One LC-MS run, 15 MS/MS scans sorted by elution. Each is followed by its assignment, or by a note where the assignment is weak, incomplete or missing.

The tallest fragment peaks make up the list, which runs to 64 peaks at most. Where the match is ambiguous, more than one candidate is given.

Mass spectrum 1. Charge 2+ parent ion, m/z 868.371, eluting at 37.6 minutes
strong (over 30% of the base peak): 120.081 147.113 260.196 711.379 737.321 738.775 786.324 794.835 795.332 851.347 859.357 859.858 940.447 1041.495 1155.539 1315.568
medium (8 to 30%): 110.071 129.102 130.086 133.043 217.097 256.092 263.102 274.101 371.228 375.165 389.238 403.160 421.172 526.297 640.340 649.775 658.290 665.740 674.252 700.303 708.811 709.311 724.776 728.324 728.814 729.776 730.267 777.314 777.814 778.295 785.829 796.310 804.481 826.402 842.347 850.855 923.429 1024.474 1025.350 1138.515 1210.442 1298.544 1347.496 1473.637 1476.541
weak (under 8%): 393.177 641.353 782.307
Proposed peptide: FN(deam)GTC(cam)NTNDANHEIK [secure, 99%]
Mods: deamidation on N2 and carbamidomethylation on C5
Fragment matches:
110.071,immonium H
120.081,immonium F
129.102,y1-H2O
130.086,y1-NH3
133.043,immonium C(cam)
147.113,y1
256.092,N(deam)GT-H2O internal
260.196,y2
263.102,b2
274.101,N(deam)GT internal
371.228,y3-H2O
389.238,y3
393.177,a4
403.160,b4-H2O
421.172,b4
526.297,y4
640.340,y5
649.775,y11-NH3^2
658.290,y11^2
665.740,b12-NH3^2
674.252,b12^2
700.303,y12-NH3^2
708.811,y12^2
709.311,y12^2 M+1
711.379,y6
728.814,y13-NH3^2
729.776,b13-H2O^2
730.267,b13-NH3^2
737.321,y13^2
738.775,b13^2
785.829,y14-H2O^2
794.835,y14^2
795.332,y14^2 M+1
826.402,y7
859.357,precursor-H2O^2
859.858,precursor-NH3^2
923.429,y8-NH3
940.447,y8
1024.474,y9-NH3
1041.495,y9
1138.515,y10-NH3
1155.539,y10
1210.442,b11
1298.544,y11-NH3
1315.568,y11
1347.496,b12
1473.637,y13
1476.541,b13

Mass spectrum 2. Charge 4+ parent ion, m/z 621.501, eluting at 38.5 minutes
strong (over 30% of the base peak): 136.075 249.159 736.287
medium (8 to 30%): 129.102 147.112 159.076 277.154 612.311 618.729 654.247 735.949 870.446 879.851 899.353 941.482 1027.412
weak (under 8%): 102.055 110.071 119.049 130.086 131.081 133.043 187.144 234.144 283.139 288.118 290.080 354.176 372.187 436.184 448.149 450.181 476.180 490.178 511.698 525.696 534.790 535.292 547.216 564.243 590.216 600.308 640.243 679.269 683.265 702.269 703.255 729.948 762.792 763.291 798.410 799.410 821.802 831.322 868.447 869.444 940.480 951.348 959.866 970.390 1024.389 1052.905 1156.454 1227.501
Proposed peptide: YITGEC(cam)PHC(cam)HAEGAYGDQC(cam)EK selected as M+1 [secure, 99%]
Mods: carbamidomethylation on C6, carbamidomethylation on C9 and carbamidomethylation on C19
Fragment matches:
102.055,immonium E
110.071,immonium H
129.102,y1-H2O
130.086,y1-NH3
131.081,TG-CO internal
133.043,immonium C(cam)
136.075,immonium Y
147.112,y1
159.076,TG internal
249.159,a2
277.154,b2
288.118,TGE internal
290.080,EC(cam) internal
436.184,y3
448.149,TGEC(cam) internal
450.181,y7^2
547.216,y4-NH3
564.243,y4
679.269,y5
683.265,y17^3
702.269,y18^3
735.949,y19^3
736.287,y6
762.792,y13^2
763.291,y13^2 M+1
831.322,y14^2
879.851,y15^2
899.353,y7
951.348,y16-NH3^2
959.866,b17^2
970.390,y8
1024.389,y17^2
1027.412,y9
1052.905,y18^2
1156.454,y10
1227.501,y11

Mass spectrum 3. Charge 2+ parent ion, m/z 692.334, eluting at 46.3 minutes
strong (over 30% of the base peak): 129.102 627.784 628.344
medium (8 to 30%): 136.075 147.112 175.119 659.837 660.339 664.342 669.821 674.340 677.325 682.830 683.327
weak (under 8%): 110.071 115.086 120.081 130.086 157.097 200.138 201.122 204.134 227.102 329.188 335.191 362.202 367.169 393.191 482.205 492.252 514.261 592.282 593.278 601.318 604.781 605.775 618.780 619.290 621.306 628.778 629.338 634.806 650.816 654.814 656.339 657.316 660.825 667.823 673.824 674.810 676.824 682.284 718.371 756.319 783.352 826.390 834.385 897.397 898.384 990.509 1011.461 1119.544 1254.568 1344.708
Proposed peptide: unidentified

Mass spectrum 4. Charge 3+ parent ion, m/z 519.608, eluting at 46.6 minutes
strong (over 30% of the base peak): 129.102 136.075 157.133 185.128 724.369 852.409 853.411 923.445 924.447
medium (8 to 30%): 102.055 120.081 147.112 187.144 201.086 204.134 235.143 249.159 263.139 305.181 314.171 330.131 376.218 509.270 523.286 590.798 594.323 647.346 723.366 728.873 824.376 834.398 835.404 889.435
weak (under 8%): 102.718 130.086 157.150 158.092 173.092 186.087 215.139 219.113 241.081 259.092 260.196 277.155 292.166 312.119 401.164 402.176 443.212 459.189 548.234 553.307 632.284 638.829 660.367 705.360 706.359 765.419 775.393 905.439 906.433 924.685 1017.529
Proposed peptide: VYLYKNDNTNALK selected as M+1 [secure, 99%]
Mods: none
Fragment matches:
129.102,y1-H2O
130.086,y1-NH3
136.075,immonium Y
147.112,y1
235.143,a2
260.196,y2
263.139,b2
376.218,b3
509.270,y9^2
590.798,y10^2
638.829,y11-NH3^2
647.346,y11^2
660.367,y6
705.360,b12^2
728.873,y12^2
775.393,y7
889.435,y8
1017.529,y9

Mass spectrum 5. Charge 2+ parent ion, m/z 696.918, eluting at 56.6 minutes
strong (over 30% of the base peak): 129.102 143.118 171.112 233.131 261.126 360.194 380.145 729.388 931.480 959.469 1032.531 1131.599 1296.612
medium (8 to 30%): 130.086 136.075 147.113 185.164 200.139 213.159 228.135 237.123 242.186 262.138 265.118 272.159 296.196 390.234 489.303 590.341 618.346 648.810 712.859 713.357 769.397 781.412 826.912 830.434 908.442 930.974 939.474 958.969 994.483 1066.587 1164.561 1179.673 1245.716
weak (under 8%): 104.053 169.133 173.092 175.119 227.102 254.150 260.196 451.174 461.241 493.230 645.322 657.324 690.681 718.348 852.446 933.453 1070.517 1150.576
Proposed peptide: LVLTYRPSTTLK selected as M+1 [favoured, 65%]
Fragment matches:
129.102,y1-H2O
130.086,y1-NH3
136.075,immonium Y
147.113,y1
185.164,a2
213.159,b2
242.186,y2-H2O
260.196,y2
590.341,y10^2
1066.587,y9
1179.673,y10
1245.716,b11

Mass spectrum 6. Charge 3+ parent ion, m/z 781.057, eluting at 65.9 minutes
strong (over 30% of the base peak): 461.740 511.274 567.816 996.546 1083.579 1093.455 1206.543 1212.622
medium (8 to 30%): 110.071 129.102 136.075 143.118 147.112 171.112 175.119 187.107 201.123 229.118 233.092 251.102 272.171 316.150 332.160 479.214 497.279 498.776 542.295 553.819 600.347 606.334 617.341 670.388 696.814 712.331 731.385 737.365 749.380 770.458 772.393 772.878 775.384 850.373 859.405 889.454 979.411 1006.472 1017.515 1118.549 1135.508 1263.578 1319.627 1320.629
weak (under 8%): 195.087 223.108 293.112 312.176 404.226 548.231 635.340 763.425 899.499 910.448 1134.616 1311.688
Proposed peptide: RLVDVSHDVIINEEDC(cam)GTLR selected as M+1 [probable, 90%]
Mods: carbamidomethylation on C16
Fragment matches:
110.071,immonium H
175.119,y1
404.226,b7^2
461.740,b8^2
511.274,b9^2
567.816,b10^2
670.388,b6
850.373,y7
979.411,y8
1093.455,y9
1134.616,b10
1206.543,y10
1319.627,y11
1320.629,y11 M+1

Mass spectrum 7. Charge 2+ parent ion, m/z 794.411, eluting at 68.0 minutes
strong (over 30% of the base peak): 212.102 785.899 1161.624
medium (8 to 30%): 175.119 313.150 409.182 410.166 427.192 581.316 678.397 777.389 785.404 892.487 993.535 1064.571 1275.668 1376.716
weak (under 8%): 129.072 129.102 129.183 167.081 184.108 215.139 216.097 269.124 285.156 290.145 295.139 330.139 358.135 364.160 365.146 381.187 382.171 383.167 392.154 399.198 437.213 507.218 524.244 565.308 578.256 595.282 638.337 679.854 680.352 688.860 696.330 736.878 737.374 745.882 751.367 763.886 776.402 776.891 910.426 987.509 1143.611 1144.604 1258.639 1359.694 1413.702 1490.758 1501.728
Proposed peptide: PNTNPATVDLKFDR [secure, 99%]
Mods: none
Fragment matches:
175.119,y1
184.108,a2
212.102,b2
216.097,NT internal
285.156,a3
290.145,y2
295.139,b3-H2O
313.150,b3
330.139,NTN internal
399.198,a4
409.182,b4-H2O
410.166,b4-NH3
427.192,b4
437.213,y3
507.218,b5-NH3
524.244,b5
565.308,y4
578.256,b6-NH3
581.316,y10^2
595.282,b6
638.337,y11^2
678.397,y5
679.854,y12-H2O^2
680.352,y12-NH3^2
688.860,y12^2
696.330,b7
736.878,y13-H2O^2
737.374,y13-NH3^2
745.882,y13^2
777.389,b8-H2O
785.404,precursor-H2O^2
785.899,precursor-NH3^2
892.487,y7
910.426,b9
993.535,y8
1064.571,y9
1143.611,y10-H2O
1144.604,y10-NH3
1161.624,y10
1258.639,y11-NH3
1275.668,y11
1359.694,y12-NH3
1376.716,y12
1413.702,b13
1490.758,y13

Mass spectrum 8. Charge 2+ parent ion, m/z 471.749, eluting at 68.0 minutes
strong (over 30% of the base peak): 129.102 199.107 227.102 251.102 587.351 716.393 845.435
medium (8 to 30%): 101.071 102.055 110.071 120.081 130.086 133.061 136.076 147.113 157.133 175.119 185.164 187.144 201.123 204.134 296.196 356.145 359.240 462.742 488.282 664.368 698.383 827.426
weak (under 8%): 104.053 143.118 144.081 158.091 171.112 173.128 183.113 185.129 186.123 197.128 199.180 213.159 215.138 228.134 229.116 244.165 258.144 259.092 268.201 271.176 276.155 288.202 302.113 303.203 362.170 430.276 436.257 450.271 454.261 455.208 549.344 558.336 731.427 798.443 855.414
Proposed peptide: PEEVEALR [secure, 99%]
Mods: none
Fragment matches:
102.055,immonium E
157.133,AL-CO internal
158.091,y1-NH3
175.119,y1
185.129,AL internal
199.107,a2
201.123,EV-CO internal
227.102,b2
229.116,EV internal
259.092,EE internal
271.176,y2-NH3
288.202,y2
356.145,b3
359.240,y3
462.742,precursor-H2O^2
488.282,y4
587.351,y5
698.383,y6-H2O
716.393,y6
827.426,y7-H2O
845.435,y7

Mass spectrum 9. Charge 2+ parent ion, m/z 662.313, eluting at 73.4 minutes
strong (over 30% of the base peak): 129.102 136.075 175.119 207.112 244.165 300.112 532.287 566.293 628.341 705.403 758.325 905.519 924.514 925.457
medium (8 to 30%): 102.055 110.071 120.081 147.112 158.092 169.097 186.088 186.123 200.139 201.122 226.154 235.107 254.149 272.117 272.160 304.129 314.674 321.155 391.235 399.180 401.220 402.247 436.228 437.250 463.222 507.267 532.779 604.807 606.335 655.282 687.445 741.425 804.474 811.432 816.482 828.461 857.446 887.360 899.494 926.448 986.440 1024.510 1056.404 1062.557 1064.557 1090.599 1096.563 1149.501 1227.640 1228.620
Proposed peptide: C(pyrocam)RVPFDEVYR [favoured, 75%]
Fragment matches:
102.055,immonium E
120.081,immonium F
136.075,immonium Y
158.092,y1-NH3
175.119,y1
272.117,a2
300.112,b2
321.155,y2-NH3
399.180,b3
437.250,y3
463.222,y7^2
566.293,y4
758.325,b6
986.440,b8
1024.510,y8
1149.501,b9

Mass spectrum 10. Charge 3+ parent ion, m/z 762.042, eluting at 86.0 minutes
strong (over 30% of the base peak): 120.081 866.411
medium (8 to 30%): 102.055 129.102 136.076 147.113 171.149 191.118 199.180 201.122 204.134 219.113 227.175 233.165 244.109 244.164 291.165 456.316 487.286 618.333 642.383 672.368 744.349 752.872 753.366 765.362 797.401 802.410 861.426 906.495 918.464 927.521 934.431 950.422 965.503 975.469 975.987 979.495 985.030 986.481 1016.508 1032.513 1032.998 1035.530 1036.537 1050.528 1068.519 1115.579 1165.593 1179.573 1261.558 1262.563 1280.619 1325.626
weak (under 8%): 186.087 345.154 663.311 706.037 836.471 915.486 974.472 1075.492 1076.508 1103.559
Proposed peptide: FANDLEDYAKVDQMPVLEGK selected as M+2 [favoured, 80%] / FAN(deam)DLEDYAKVDQMPVLEGK selected as M+1 [outside chance, 10%]
Either deamidation, or the instrument picked a heavier isotope.
Fragment matches under the best match:
102.055,immonium E
120.081,immonium F
129.102,y1-H2O
136.076,immonium Y
147.113,y1
191.118,a2
204.134,y2
219.113,b2
642.383,y6
861.426,y15^2
975.469,b17^2
1016.508,y9
1032.513,y18^2
1115.579,y10

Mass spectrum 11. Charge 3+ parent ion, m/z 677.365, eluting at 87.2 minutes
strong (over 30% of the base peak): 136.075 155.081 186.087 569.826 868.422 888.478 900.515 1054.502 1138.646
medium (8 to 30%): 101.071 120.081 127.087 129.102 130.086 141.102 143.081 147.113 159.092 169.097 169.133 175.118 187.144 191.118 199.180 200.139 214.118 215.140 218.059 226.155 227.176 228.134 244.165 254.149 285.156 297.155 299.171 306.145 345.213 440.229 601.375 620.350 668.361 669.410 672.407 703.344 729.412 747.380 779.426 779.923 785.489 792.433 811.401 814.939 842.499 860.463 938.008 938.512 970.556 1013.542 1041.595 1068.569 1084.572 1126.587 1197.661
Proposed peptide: GPVFANFVLADEINRAPAK selected as M+1 [probable, 90%]
Mods: none
Fragment matches:
120.081,immonium F
127.087,a2
129.102,y1-H2O
130.086,y1-NH3
147.113,y1
155.081,b2
200.139,y2-H2O
226.155,a3
254.149,b3
779.426,y14^2
779.923,y14^2 M+1
814.939,y15^2
888.478,y16^2
938.008,y17^2
938.512,y17^2 M+1
1013.542,y9
1084.572,y10
1197.661,y11

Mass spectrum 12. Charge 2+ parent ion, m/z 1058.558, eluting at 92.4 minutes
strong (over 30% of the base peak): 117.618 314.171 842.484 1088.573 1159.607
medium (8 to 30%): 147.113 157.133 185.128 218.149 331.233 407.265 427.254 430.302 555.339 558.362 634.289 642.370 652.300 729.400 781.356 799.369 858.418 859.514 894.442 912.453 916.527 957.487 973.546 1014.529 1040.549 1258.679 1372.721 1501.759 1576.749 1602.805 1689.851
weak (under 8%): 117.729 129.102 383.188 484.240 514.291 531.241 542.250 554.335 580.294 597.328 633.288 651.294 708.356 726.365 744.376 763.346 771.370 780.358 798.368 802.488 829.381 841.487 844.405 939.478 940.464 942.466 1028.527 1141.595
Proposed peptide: AIELSTENVAN(deam)GGGPFGAVIAK [probable, 90%]
Mods: deamidation on N11
Fragment matches:
129.102,y1-H2O
147.113,y1
157.133,a2
185.128,b2
218.149,y2
314.171,b3
331.233,y3
427.254,b4
430.302,y4
514.291,b5
558.362,y6
597.328,b6-H2O
726.365,b7-H2O
744.376,b7
802.488,y8
858.418,b8
916.527,y10
939.478,b9-H2O
940.464,b9-NH3
957.487,b9
973.546,y11
1028.527,b10
1088.573,y12
1159.607,y13
1258.679,y14
1372.721,y15
1501.759,y16
1602.805,y17
1689.851,y18

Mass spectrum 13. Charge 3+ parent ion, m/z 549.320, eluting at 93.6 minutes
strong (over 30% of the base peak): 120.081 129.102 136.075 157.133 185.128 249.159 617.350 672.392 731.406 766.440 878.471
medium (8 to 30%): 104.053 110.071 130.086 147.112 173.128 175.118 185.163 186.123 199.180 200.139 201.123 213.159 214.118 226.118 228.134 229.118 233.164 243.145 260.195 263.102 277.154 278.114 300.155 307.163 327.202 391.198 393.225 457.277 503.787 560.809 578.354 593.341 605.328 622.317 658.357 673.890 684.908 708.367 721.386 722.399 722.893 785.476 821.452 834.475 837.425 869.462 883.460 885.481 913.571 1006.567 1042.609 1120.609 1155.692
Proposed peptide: IYNVLEKLPDSLLK selected as M+1 [secure, 99%]
Mods: none
Fragment matches:
129.102,y1-H2O
130.086,y1-NH3
136.075,immonium Y
147.112,y1
249.159,a2
260.195,y2
277.154,b2
327.202,NVL internal
391.198,b3
578.354,y10^2
672.392,y6
684.908,y12^2
766.440,y13^2
785.476,y7
913.571,y8
1042.609,y9
1155.692,y10

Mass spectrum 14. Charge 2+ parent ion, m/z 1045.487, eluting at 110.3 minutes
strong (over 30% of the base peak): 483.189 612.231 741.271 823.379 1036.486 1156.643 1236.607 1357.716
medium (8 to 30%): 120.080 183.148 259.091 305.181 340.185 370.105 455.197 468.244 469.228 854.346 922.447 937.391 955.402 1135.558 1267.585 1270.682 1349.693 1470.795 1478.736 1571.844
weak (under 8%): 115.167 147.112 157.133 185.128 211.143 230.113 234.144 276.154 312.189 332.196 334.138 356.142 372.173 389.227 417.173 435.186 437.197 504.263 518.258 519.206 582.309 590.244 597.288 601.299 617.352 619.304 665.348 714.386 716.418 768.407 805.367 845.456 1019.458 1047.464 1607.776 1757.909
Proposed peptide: C(pyrocam)EPIEELTVNVPEEYASK [favoured, 70%]
Fragment matches:
147.112,y1
183.148,PI-CO internal
211.143,PI internal
234.144,y2
259.091,EE internal
305.181,y3
340.185,EPI internal
356.142,PEE internal
370.105,b3
372.173,IEE internal
455.197,a4
468.244,y4
469.228,EPIE internal
483.189,b4
519.206,PEEY internal
582.309,PIEEL internal
590.244,PEEYA internal
597.288,y5
612.231,b5
741.271,b6
805.367,y7-H2O
823.379,y7
854.346,b7
922.447,y8
937.391,b8-H2O
955.402,b8
1019.458,y9-NH3
1036.486,y9
1135.558,y10
1236.607,y11
1267.585,b11
1349.693,y12
1478.736,y13
1607.776,y14

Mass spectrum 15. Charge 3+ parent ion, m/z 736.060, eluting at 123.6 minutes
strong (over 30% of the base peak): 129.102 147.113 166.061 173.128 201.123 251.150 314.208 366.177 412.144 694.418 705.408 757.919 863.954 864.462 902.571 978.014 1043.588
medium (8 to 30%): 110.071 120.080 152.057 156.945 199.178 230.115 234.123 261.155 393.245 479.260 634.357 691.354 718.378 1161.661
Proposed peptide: IHDLPDPEKLDNLAQFIAR selected as M+1 [probable, 90%]
Mods: none
Fragment matches:
110.071,immonium H
120.080,immonium F
251.150,b2
366.177,b3
479.260,b4
705.408,y6
757.919,y13^2
863.954,y15^2
864.462,y15^2 M+1
978.014,y17^2

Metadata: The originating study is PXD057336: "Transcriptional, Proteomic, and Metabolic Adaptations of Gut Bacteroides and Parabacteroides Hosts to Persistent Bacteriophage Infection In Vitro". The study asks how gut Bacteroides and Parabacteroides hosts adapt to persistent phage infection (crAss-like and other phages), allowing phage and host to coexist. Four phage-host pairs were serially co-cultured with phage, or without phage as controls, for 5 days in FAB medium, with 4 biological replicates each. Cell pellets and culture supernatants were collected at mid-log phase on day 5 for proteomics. The peptides come from proteins digested with trypsin. Fragmentation: HCD; instrument: Orbitrap Exploris 480.